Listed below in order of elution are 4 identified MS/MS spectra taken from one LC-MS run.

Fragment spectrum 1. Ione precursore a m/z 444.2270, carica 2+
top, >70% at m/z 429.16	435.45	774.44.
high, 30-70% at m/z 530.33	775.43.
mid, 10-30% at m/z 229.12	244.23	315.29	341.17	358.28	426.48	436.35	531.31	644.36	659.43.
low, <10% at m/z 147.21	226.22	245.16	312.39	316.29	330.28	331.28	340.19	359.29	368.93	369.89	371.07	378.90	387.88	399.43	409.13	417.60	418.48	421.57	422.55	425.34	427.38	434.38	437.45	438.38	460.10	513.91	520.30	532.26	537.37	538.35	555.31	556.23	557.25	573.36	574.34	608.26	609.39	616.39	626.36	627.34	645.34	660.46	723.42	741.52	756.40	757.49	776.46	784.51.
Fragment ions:
147.21: y1 +K
244.23: y2 +P
774.44: y7
387.88: y7++
429.16: b4
644.36: b6 +QS
556.23: y5-H2O
756.40: y7-H2O
626.36: b6-H2O
435.45: prec-H2O++
775.43: y7 M+1
Peptide candidates:
1. LEADQSPK (prob. 95%)

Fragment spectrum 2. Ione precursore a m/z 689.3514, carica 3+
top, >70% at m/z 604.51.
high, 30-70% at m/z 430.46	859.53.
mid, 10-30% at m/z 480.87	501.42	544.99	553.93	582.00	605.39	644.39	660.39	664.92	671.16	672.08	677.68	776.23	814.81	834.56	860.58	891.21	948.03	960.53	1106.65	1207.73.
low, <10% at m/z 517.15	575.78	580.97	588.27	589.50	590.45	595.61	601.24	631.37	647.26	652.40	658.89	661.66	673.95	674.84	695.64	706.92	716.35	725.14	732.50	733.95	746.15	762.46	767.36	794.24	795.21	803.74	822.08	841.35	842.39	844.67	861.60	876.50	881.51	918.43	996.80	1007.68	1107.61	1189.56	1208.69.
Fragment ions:
501.42: y5
762.46: y8 +SSS
859.53: y9 +P
430.46: y9++
960.53: y10 +T
480.87: y10++
580.97: y12++ +TV
834.56: y17++
1007.68: b10
1106.65: b11 +V
553.93: b11++
1207.73: b12 +T
604.51: b12++
673.95: y14-H2O++
544.99: b11-H2O++
1107.61: b11 M+1
1208.69: b12 M+1
Peptide candidates:
1. VPTTTTTGFTVTPSSSPGTAR (prob. 90%)

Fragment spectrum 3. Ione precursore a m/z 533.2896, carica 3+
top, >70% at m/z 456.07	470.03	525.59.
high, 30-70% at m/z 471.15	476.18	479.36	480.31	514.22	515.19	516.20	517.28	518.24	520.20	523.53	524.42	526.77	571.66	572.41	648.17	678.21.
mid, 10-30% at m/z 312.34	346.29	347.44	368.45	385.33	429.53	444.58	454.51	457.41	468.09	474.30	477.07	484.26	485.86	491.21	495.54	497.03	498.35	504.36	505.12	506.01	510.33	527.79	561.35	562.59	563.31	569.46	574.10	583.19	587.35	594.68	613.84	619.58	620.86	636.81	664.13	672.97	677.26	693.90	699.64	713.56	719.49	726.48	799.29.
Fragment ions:
456.07: y4
569.46: y5 +L
457.41: y9++
485.86: y10++ +G
713.56: y15++
515.19: b12++
571.66: b13++ +L
Peptide candidates:
1. ATPSSSPGTATALPALR (prob. 90%)

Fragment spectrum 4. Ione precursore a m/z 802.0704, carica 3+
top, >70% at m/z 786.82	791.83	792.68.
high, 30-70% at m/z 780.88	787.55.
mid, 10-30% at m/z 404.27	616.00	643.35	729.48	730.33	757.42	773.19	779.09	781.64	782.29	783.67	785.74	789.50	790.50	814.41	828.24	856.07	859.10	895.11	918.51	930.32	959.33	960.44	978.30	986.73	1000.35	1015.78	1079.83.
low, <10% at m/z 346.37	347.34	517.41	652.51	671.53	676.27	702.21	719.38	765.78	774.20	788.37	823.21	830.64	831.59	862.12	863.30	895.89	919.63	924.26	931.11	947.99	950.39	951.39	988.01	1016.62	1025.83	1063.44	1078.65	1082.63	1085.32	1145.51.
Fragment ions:
702.21: y6
830.64: y7 +Q
786.82: y14++
930.32: b8
787.55: b14++
959.33: b17++ +QTL
779.09: b14-H2O++
Peptide candidates:
1. EKEEFAVPENSSVQQTLELAR (prob. 90%)

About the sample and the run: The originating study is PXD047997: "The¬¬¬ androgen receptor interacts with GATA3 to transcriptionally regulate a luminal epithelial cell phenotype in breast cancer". Organism of origin: Homo sapiens. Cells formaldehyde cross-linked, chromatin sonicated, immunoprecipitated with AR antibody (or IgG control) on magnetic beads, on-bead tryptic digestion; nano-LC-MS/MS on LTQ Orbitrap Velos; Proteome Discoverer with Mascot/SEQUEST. Proteins were digested with trypsin. Mass spectrometer LTQ Orbitrap Velos, fragmentation CID. Fragment tolerance: 0.5 m/z.